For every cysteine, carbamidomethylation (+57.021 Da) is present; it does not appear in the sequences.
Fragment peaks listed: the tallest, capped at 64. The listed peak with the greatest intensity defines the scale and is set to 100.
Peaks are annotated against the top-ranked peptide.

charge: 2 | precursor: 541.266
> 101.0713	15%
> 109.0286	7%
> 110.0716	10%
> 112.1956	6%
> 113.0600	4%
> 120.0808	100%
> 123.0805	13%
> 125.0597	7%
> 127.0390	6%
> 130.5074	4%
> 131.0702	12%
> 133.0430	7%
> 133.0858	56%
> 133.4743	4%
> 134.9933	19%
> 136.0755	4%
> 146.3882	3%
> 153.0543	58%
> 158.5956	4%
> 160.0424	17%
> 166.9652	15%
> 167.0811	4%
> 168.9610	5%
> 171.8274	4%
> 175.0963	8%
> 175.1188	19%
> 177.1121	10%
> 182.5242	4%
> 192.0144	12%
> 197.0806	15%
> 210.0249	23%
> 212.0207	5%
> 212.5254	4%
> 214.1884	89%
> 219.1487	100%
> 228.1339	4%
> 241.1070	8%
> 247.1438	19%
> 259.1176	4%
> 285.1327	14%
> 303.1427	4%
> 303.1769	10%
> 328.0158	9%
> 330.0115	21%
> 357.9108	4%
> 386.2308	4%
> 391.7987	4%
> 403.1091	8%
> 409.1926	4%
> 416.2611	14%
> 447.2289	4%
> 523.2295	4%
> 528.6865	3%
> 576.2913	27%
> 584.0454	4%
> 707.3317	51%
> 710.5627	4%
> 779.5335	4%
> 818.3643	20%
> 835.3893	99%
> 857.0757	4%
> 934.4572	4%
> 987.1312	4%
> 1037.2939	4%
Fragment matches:
mz,ion
101.0713,immonium Q
120.0808,immonium F
133.0430,immonium C(cam)
175.1188,y1+
219.1487,a2+
228.1339,internal-VQ
247.1438,b2+
303.1769,y2+
416.2611,y3+
576.2913,y4+
707.3317,y5+
818.3643,y6-NH3+
835.3893,y6+
934.4572,y7+
Potential peptides:
1. FVQMCIQR (0.99)
Modifications: only the fixed ones
Molecular formula: C46H76N14O12S2
Monoisotopic mass: 1080.5209 Da
Cleavages seen: 7 of 7
Source protein: Photosystem I-associated linker protein CpcL (cpcL, P74625)
Location: 105-112
Stretches of unproven order: none

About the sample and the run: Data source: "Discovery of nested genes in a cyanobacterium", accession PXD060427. The material is from Synechocystis sp. PCC 6803. Sample details: strain: PCC 6803; material: cells; genotype: wild type with plasmid pVZ322S expressing Slr1079-3xFLAG; treatment: bait: Slr1079-3xFLAG; time: 24 h after rhamnose induction; medium: CD medium (high-density cultivation); extract: anti-FLAG co-immunoprecipitation eluate. Protease for the digest: trypsin. Data acquired on Q Exactive HF. Charge deconvolution was applied to those fragments whose charge was readable.